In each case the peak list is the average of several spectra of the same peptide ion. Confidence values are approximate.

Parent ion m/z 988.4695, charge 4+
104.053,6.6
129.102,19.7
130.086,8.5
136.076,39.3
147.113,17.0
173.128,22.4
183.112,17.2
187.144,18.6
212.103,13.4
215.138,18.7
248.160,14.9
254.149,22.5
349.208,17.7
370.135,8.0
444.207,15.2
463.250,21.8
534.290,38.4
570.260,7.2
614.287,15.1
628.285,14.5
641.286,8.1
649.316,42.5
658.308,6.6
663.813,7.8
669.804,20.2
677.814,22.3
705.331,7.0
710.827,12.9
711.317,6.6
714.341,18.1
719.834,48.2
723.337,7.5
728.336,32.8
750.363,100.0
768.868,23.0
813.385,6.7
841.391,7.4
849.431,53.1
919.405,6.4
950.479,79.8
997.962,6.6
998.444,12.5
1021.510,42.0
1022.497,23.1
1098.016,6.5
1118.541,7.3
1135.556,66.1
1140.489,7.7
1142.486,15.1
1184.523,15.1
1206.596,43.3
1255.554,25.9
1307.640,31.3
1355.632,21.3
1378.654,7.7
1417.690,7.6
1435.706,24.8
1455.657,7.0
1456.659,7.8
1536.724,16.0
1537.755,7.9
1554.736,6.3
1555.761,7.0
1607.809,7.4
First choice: ITGGDNDGKYYAVTVANDGTVTMATGATANATVTDANTTK [0.99]
Modified residues: none | Molecular formula: C164H264N46O65S | Bond coverage: 25 of 39 | Protein match: Flagellin (fliC, P04949) | Residues: 236-275
Fragment matches: {"104.053": "imm M", "129.102": "y1-H2O", "130.086": "y1-NH3", "136.076": "imm Y", "147.113": "y1", "187.144": "a2", "215.138": "b2", "248.160": "y2", "254.149": "b3-H2O", "349.208": "y3", "444.207": "b5", "463.250": "y4", "534.290": "y5", "628.285": "b12++", "649.316": "y6", "677.814": "b13++", "719.834": "b14-NH3++", "728.336": "b14++", "750.363": "y7", "768.868": "y16++", "813.385": "b16++", "849.431": "y8", "919.405": "b18-NH3++", "950.479": "y9", "997.962": "b20-H2O++", "998.444": "b20-NH3++", "1021.510": "y10", "1022.497": "y10 iso1", "1098.016": "b22-H2O++", "1118.541": "y11-NH3", "1135.556": "y11", "1184.523": "b11", "1206.596": "y12", "1255.554": "b12", "1307.640": "y13", "1378.654": "y14", "1417.690": "y15-H2O", "1435.706": "y15", "1455.657": "b14", "1456.659": "b30-H2O++", "1536.724": "y16", "1554.736": "b15", "1555.761": "b15 iso1", "1607.809": "y17"}

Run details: Source species: Escherichia coli. Precursor fragmentation: HCD.